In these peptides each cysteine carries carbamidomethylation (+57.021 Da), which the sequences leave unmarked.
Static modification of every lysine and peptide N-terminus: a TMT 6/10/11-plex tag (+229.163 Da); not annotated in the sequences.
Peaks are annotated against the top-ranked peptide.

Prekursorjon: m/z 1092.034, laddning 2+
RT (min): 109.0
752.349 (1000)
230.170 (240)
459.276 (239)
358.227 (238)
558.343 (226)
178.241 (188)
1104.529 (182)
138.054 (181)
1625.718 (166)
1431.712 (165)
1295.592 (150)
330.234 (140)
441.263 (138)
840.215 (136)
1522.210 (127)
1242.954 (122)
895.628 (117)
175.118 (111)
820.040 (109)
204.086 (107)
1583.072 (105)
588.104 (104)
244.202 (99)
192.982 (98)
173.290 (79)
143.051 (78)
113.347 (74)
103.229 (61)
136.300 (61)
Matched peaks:
y1 +R 175.118
y6 752.349
y11 1295.592
y15 1625.718
b1 +Q 358.227
b2 +T 459.276
b3 +V 558.343
b9 1104.529
b12 +IVD 1431.712
b2-H2O 441.263
a1 330.234
intact tag 230.170
Candidate: QTVTGGDSEIVDGFNVCR
Assignment confidence: strong
Also possible: none close
PTMs: only the fixed ones
Formula: C88[13C]4H148N25[15N]O33S
Calculated monoisotopic mass: 2182.0527 Da
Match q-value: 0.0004
Taxon: Felis catus

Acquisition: Taxon: Felis catus. Sample details: material: kidney cortex. The proteins had been digested by trypsin. Tandem mass spectra were obtained on Orbitrap Fusion Lumos.